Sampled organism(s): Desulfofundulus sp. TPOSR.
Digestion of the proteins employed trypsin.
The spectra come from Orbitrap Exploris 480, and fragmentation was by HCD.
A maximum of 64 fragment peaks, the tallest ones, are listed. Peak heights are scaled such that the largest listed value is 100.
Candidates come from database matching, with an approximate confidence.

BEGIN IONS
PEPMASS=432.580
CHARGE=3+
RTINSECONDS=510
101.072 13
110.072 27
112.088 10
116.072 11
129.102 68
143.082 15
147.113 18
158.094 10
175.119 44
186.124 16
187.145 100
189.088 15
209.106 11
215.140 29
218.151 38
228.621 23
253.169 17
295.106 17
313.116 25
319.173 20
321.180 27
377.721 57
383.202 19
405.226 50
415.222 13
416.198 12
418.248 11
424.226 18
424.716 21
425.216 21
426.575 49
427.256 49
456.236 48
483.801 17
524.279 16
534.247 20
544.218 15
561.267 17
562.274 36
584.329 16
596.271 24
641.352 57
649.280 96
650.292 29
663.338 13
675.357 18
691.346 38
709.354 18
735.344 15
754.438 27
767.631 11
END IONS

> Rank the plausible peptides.
1. QSNLVLGKHSGR (very strong)

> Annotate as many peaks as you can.
a1 = 101.072; imm H = 110.072; imm R-NH3 = 112.088; y1-NH3 = 158.094; y1 = 175.119; y4++ = 228.621; b3-NH3 = 313.116; y3 = 319.173; y6++ = 321.180; y7++ = 377.721; y8-H2O++ = 418.248; b4-H2O = 425.216; precursor-H2O+++ = 426.575; y8++ = 427.256; y4 = 456.236; y9++ = 483.801; b5-H2O = 524.279; y5 = 584.329; y6 = 641.352; y7 = 754.438